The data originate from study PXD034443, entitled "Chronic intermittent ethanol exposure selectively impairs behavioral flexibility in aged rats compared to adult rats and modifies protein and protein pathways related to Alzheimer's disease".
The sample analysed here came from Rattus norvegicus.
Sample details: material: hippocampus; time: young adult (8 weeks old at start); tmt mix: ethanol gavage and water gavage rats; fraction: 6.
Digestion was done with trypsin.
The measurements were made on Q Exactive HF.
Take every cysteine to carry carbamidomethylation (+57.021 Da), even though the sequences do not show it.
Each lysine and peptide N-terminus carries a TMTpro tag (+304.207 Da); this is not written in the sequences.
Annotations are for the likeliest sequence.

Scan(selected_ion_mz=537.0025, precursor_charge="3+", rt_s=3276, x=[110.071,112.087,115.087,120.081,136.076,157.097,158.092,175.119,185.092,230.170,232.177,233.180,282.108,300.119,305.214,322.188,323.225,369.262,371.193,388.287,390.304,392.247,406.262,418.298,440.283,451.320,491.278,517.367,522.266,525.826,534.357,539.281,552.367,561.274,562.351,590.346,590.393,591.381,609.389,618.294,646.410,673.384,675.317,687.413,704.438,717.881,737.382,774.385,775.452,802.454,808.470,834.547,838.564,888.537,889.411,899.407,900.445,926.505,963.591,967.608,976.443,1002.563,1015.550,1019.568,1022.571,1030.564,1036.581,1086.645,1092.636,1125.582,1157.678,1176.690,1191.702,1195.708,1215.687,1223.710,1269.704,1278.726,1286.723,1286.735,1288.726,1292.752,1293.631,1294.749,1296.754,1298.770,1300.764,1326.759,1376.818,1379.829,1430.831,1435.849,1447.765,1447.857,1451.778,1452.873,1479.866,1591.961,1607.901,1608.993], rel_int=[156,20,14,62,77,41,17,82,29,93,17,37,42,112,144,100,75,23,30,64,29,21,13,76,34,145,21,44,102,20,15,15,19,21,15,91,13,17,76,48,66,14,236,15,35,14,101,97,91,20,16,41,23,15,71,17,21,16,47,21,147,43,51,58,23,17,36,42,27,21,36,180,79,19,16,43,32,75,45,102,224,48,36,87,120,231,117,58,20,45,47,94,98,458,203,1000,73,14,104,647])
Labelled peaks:
451.320	y1 +K
834.547	y4 +INR
963.591	y5 +E
1092.636	y6 +E
1191.702	y7 +V
418.298	b1 +I
517.367	b2 +V
646.410	b3 +E
775.452	b4 +E
888.537	b5 +I
590.393	y2-NH3
704.438	y3-NH3
390.304	a1
1608.993	precursor
112.087	immonium R-NH3
305.214	intact tag
Possible peptides:
1. IVEEINRK (very likely, 90%)
Chemical formula: C59[13C]14H127N15[15N]4O20 | Theoretical neutral mass: 1607.9856 Da | Cleavages seen: 6 of 7 | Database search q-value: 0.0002 | Protein: FERM domain containing kindlin 3 (Fermt3, B2GVB9) | Species: Rattus norvegicus | Residues whose order the peaks leave open: N6-R7